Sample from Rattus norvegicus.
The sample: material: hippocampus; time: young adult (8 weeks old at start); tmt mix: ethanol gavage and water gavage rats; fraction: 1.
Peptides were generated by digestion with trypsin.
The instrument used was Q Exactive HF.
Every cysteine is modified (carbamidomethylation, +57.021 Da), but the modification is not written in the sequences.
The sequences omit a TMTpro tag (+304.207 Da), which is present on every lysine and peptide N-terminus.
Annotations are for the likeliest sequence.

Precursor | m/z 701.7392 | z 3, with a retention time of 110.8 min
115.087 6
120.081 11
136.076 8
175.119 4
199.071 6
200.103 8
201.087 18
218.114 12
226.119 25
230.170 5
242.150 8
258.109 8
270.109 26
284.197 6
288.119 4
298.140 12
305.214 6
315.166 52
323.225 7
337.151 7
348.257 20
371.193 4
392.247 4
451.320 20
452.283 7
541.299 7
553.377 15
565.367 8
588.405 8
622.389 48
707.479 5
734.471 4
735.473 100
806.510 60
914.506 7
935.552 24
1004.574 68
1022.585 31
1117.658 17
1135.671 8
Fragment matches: y2 (218.114); y3 (315.166); b1 (452.283); b2 (565.367); b3 (622.389); b4 (735.473); b5 (806.510); b6 (935.552); b7 (1022.585); b8 (1135.671); y2-H2O (200.103); y2-NH3 (201.087); y3-NH3 (298.140); b7-H2O (1004.574); b8-H2O (1117.658); a4 (707.479); int PQ (226.119); int LQ (242.150); int QE (258.109); int AES-H2O (270.109); int LGI (284.197); int AES (288.119); int LQE (371.193); immonium F (120.081); intact tag (305.214)
Ranked matches:
* FLGIAESLLGLLQEPQA (99%)
Calculated mass: 2102.1948 Da
Intensity explained: 82%
Bonds covered: 10 of 16
Observed mass: 2102.196 Da
Residues the ladder does not order: L9-E14, Q16-A17